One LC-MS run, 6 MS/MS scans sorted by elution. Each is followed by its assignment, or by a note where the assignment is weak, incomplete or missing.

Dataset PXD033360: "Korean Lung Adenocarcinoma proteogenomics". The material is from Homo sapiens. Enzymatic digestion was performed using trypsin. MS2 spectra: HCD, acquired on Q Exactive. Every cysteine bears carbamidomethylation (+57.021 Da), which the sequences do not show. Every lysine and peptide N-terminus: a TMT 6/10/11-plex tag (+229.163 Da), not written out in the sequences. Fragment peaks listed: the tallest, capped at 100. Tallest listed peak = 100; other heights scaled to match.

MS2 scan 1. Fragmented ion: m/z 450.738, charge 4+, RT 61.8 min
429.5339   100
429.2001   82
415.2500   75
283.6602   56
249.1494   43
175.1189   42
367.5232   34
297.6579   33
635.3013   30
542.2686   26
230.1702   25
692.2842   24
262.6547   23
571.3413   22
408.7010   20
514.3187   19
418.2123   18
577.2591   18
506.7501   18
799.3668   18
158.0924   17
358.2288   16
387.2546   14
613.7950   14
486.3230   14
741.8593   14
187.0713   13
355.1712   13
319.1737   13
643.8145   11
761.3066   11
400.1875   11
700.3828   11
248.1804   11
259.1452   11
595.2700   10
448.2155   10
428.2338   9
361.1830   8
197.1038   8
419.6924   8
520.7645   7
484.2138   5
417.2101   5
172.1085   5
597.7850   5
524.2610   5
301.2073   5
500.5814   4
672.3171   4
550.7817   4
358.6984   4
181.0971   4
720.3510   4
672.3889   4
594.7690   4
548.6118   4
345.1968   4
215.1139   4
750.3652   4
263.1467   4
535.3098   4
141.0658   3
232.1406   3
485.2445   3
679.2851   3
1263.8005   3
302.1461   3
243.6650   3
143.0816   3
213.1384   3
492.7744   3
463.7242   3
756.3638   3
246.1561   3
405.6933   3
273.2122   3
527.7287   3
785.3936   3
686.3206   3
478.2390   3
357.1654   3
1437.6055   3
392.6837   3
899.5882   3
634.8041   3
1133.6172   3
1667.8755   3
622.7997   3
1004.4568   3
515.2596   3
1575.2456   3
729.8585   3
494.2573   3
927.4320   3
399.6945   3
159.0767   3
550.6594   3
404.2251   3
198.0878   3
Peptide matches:
1) AGGVGEAGRP(+15.99)GERGER	0.75
Identified fragments: 175.1189 = y1+, 361.1830 = y3+, 181.0971 = y3++, 259.1452 = y4++, 408.7010 = y7++, 515.2596 = y9++, 550.7817 = y10++, 367.5232 = y10+++, 643.8145 = y12++, 750.3652 = y15++, 500.5814 = y15+++, 301.2073 = b1+, 358.2288 = b2+, 415.2500 = b3+, 514.3187 = b4+, 571.3413 = b5+, 700.3828 = b6+, 492.7744 = b9++, 158.0924 = y1-NH3+, 686.3206 = y6-NH3+, 799.3668 = y7-NH3+, 399.6945 = y7-H2O++, 400.1875 = y7-NH3++, 478.2390 = y8-NH3++, 506.7501 = y9-NH3++, 542.2686 = y10-NH3++, 634.8041 = y12-H2O++, 635.3013 = y12-NH3++, 741.8593 = y15-NH3++, 273.2122 = a1+, 387.2546 = a3+, 486.3230 = a4+, 672.3889 = a6+, 230.1702 = cleaved tag

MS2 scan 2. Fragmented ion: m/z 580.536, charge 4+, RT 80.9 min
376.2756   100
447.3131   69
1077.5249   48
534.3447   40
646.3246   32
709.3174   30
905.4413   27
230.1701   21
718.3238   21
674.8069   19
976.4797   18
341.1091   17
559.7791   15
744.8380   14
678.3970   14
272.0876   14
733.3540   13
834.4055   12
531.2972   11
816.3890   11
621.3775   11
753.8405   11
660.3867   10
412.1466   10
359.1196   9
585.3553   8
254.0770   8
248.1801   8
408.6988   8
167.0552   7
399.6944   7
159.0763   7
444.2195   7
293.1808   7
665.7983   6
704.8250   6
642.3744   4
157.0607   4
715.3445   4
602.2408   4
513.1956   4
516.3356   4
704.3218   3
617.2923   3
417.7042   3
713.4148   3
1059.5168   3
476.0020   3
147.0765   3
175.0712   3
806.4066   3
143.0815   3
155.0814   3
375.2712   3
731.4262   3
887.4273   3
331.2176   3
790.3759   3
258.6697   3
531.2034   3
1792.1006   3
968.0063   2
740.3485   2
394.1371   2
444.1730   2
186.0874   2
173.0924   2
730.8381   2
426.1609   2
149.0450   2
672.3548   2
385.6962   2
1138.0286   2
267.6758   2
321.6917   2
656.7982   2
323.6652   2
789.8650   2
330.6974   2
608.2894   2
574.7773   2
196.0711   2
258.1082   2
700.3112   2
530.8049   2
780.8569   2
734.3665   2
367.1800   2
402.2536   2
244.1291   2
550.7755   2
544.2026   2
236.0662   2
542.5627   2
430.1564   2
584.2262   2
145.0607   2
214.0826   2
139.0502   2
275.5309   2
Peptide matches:
1) TAEDSTAAM(+15.99)SSDSAAGSSAK	0.90
Identified fragments: 376.2756 = y1+, 447.3131 = y2+, 534.3447 = y3+, 267.6758 = y3++, 621.3775 = y4+, 678.3970 = y5+, 331.2176 = b1+, 402.2536 = b2+, 531.2972 = b3+, 646.3246 = b4+, 733.3540 = b5+, 834.4055 = b6+, 905.4413 = b7+, 976.4797 = b8+, 516.3356 = y3-H2O+, 258.6697 = y3-H2O++, 660.3867 = y5-H2O+, 330.6974 = y5-H2O++, 731.4262 = y6-H2O+, 715.3445 = b5-H2O+, 816.3890 = b6-H2O+, 887.4273 = b7-H2O+, 1059.5168 = b9-CH4SO+, 806.4066 = a6+, 143.0815 = internal-AA, 145.0607 = internal-GS, 147.0765 = internal-SS-CO, 155.0814 = internal-TA-H2O, 157.0607 = internal-SS-H2O, 159.0763 = internal-SA, 173.0924 = internal-TA, 175.0712 = internal-SS, 244.1291 = internal-TAA, 230.1701 = cleaved tag

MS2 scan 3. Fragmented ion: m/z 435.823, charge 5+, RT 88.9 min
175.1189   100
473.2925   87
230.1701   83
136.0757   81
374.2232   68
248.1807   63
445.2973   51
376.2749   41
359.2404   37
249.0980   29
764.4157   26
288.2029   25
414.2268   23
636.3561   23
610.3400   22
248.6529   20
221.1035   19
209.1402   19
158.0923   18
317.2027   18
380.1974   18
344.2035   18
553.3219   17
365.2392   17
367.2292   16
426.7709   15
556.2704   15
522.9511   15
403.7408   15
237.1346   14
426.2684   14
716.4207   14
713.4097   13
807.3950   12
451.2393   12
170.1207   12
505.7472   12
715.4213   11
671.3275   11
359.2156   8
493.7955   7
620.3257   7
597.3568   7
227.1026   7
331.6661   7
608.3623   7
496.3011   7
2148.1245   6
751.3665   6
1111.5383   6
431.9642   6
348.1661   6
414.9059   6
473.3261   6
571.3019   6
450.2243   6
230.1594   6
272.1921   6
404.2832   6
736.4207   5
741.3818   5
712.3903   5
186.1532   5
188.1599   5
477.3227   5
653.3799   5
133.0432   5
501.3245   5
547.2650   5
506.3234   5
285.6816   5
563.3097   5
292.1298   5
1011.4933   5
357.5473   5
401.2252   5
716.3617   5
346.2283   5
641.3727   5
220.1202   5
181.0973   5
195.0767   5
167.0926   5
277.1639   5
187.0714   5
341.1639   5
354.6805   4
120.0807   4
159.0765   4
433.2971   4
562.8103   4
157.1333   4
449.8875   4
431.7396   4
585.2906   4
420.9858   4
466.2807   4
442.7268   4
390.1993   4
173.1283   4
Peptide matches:
1) SGVYQHVTGEM(+15.99)MGGHAIR	0.85
Identified fragments: 175.1189 = y1+, 288.2029 = y2+, 359.2404 = y3+, 496.3011 = y4+, 248.6529 = y4++, 553.3219 = y5+, 277.1639 = y5++, 610.3400 = y6+, 741.3818 = y7+, 317.2027 = b1+, 374.2232 = b2+, 473.2925 = b3+, 636.3561 = b4+, 764.4157 = b5+, 451.2393 = b6++, 158.0923 = y1-NH3+, 1111.5383 = y11-CH4SO+, 442.7268 = b6-NH3++, 346.2283 = a2+, 445.2973 = a3+, 608.3623 = a4+, 736.4207 = a5+, 159.0765 = internal-TG, 187.0714 = internal-GE, 209.1402 = internal-HV-CO, 237.1346 = internal-HV, 292.1298 = internal-YQ, 136.0757 = immonium Y, 230.1701 = cleaved tag

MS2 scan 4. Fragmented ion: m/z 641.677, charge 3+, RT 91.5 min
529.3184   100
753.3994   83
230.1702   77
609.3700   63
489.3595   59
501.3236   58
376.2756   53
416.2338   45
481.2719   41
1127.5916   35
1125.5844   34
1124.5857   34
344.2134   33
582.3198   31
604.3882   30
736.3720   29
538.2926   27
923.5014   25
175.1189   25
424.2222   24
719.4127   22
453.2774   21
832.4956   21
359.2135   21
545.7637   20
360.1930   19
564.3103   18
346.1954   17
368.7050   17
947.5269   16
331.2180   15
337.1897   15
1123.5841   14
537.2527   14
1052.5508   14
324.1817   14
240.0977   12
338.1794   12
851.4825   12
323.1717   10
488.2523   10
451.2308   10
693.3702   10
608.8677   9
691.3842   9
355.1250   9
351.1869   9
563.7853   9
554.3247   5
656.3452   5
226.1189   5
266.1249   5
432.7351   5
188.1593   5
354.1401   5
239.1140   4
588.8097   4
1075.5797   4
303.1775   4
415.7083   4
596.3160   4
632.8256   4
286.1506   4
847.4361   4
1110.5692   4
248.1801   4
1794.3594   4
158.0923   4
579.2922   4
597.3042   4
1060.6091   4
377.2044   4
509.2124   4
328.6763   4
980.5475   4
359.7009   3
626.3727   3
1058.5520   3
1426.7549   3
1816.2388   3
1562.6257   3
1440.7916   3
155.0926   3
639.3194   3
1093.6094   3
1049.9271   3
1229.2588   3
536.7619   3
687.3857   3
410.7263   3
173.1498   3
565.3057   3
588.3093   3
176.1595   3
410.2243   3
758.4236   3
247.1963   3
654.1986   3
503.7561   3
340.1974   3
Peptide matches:
1) NHTHQQDIDDLK with an M+1 precursor	0.99
Identified fragments: 376.2756 = y1+, 489.3595 = y2+, 604.3882 = y3+, 719.4127 = y4+, 832.4956 = y5+, 947.5269 = y6+, 1075.5797 = y7+, 538.2926 = y7++, 344.2134 = b1+, 481.2719 = b2+, 582.3198 = b3+, 360.1930 = b4++, 847.4361 = b5+, 424.2222 = b5++, 488.2523 = b6++, 545.7637 = b7++, 1058.5520 = y7-NH3+, 564.3103 = b3-H2O+, 351.1869 = b4-H2O++, 415.7083 = b5-NH3++, 536.7619 = b7-H2O++, 537.2527 = b7-NH3++, 453.2774 = a2+, 554.3247 = a3+, 509.2124 = internal-HQQD, 230.1702 = cleaved tag

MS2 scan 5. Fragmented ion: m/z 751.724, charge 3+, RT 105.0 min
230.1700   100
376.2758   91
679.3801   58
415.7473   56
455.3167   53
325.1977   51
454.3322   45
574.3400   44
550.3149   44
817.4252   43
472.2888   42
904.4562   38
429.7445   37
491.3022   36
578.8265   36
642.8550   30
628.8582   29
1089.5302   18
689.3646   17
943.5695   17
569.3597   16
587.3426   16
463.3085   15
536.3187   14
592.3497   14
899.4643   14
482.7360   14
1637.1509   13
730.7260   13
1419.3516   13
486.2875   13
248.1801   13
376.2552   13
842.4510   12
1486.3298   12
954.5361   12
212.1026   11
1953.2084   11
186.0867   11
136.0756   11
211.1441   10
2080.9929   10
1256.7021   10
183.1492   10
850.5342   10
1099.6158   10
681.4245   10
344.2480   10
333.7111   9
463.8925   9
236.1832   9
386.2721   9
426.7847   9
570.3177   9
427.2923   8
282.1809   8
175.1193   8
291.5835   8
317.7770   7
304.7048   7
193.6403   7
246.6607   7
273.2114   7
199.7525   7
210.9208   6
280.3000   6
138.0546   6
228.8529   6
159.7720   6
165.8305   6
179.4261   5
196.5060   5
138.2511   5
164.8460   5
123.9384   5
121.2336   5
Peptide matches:
1) RLQACLQGQSGADM(+15.99)DK with an M+1 precursor	0.99
Identified fragments: 376.2758 = y1+, 491.3022 = y2+, 386.2721 = b1+, 193.6403 = b1++, 429.7445 = b5++, 486.2875 = b6++, 1099.6158 = b7+, 550.3149 = b7++, 578.8265 = b8++, 642.8550 = b9++, 574.3400 = y3-CH4SO+, 689.3646 = y4-CH4SO+, 817.4252 = y6-CH4SO+, 904.4562 = y7-CH4SO+, 1089.5302 = y9-CH4SO+, 681.4245 = b4-NH3+, 954.5361 = b6-NH3+, 570.3177 = b8-NH3++, 230.1700 = cleaved tag

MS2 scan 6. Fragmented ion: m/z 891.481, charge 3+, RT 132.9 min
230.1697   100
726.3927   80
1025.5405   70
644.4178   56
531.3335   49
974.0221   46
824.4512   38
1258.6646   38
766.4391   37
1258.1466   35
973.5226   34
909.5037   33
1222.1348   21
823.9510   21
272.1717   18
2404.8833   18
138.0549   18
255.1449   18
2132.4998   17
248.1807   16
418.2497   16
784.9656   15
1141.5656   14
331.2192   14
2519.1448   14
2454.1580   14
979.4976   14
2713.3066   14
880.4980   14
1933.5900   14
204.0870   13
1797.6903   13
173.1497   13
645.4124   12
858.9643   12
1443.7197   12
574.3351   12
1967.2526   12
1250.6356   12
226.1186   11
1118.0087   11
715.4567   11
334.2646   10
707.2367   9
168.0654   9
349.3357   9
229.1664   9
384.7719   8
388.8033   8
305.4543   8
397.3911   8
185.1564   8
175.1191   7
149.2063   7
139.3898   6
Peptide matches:
1) TSLIAASGKEDDLGEPQAASPR with an M+1 precursor	0.99
Identified fragments: 175.1191 = y1+, 272.1717 = y2+, 726.3927 = y7+, 1025.5405 = y10+, 331.2192 = b1+, 418.2497 = b2+, 531.3335 = b3+, 644.4178 = b4+, 715.4567 = b5+, 766.4391 = b11++, 823.9510 = b12++, 880.4980 = b13++, 973.5226 = b15++, 255.1449 = y2-NH3+, 230.1697 = cleaved tag, 824.4512 = b12++ isotope, 974.0221 = b15++ isotope